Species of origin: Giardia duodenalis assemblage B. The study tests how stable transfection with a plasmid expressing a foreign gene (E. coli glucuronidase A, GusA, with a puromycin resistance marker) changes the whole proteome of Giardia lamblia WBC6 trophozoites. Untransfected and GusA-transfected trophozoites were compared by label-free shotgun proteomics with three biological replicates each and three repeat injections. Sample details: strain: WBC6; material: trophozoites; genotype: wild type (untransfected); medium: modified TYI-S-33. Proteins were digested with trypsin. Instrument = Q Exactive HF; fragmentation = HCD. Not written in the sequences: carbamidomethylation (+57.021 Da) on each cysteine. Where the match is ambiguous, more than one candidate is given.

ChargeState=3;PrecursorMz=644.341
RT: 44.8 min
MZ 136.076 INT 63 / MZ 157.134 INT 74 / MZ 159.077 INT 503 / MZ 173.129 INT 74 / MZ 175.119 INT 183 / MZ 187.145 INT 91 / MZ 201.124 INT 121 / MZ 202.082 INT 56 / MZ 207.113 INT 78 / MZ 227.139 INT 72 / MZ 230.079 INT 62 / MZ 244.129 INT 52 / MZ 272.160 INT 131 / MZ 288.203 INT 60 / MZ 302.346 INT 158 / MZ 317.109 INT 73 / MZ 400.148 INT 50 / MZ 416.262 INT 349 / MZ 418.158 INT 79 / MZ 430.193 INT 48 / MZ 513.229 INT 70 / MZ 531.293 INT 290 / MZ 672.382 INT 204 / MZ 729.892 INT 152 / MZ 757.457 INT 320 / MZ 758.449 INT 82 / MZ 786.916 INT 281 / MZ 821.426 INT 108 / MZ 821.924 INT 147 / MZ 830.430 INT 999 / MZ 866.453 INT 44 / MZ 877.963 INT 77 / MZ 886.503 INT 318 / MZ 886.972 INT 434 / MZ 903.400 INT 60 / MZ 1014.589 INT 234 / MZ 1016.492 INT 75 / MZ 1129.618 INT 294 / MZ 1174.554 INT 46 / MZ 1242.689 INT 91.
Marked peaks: y1 +R 175.119, y2 +I 288.203, y3 +Q 416.262, y4 +D 531.293, y6 +IL 757.457, y7 +E 886.503, y8 +K 1014.589, y9 +D 1129.618, y11^2 +TL 672.382, y12^2 +D 729.892, y13^2 +N 786.916, y14^2 +S 830.430, y15^2 +L 886.972, b2 +SA 159.077, b3 +L 272.160, b11 1174.554, y14-18^2 821.426, y14-17^2 821.924, y15-18^2 877.963, internal LS-28 173.129, internal LS 201.124, internal SN 202.082, internal ND 230.079, internal DK 244.129, internal SND 317.109, internal SNDT 418.158, internal LSND 430.193
Potential peptides: {"SALSNDTLDKEILDQIR": "99%"}
Mods: none
Elemental formula: C81H139N23O31
Calculated monoisotopic mass: 1930.0007 Da
Cleavages seen: 13 of 16
Order taken from the database: S1-A2, T7-L8